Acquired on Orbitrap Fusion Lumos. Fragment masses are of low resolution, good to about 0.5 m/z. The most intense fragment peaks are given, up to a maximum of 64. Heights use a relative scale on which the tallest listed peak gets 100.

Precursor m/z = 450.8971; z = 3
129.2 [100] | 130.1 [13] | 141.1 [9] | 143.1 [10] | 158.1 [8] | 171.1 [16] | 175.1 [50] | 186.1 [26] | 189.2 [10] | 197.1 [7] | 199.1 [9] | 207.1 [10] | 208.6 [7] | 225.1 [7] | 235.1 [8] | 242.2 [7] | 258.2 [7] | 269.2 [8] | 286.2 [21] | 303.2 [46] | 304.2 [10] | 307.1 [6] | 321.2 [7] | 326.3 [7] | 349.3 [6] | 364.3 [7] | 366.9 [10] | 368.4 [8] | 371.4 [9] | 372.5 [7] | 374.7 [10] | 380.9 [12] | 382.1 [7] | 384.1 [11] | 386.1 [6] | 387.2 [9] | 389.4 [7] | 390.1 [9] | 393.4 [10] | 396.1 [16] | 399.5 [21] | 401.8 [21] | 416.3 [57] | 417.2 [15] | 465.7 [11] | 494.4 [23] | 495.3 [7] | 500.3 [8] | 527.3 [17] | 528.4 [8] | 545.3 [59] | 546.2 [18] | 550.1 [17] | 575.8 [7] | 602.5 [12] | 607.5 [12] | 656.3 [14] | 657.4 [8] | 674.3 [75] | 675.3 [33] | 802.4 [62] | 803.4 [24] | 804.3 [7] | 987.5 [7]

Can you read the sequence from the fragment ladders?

At charge 3+, a precursor m/z of 450.8971 gives a neutral mass of 1349.669 Da.

y series, reading in from the C-terminus, initial value water plus a proton (19.018):
y1 175.1: +156.1 = R
y2 303.2: +128.1 = K/Q
y3 416.3: +113.1 = L/I
y4 545.3: +129.0 = E
y5 674.3: +129.0 = E
y6 802.4: +128.1 = K/Q
y8 987.5: +185.1 = possibly A + N, or G + K/Q
Gap between the last y ion and the whole peptide (MH+): 363.2 = a gap (residues unknown)

b ladder, read from the N-terminal end, beginning with a proton (1.007):
b ion 235.1: +234.1 = a gap (residues unknown)
b ion 364.3: +129.2 = E

Sequence with mass gaps: <234.1>E<185.1>(K/Q)EEL(K/Q)R. Each L may be isoleucine.

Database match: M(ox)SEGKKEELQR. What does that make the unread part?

- M(ox)S: calculated 234.067, observed 234.1
- GK: calculated 185.116, observed 185.1
The peptide's calculated mass is 1349.661 Da.

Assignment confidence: 99%
Assignments:
- 158.1: y1-NH3+
- 175.1: y1+
- 207.1: a2+
- 208.6: y3++
- 235.1: b2+
- 286.2: y2-NH3+
- 303.2: y2+
- 364.3: b3+
- 401.8: y6++
- 416.3: y3+
- 417.2: y3+ 13C
- 465.7: y7++
- 494.4: y8++
- 527.3: y4-H2O+
- 528.4: y4-H2O+ 13C
- 545.3: y4+
- 546.2: y4+ 13C
- 602.5: y10++
- 656.3: y5-H2O+
- 674.3: y5+
- 675.3: y5+ 13C
- 802.4: y6+
- 803.4: y6+ 13C
- 987.5: y8+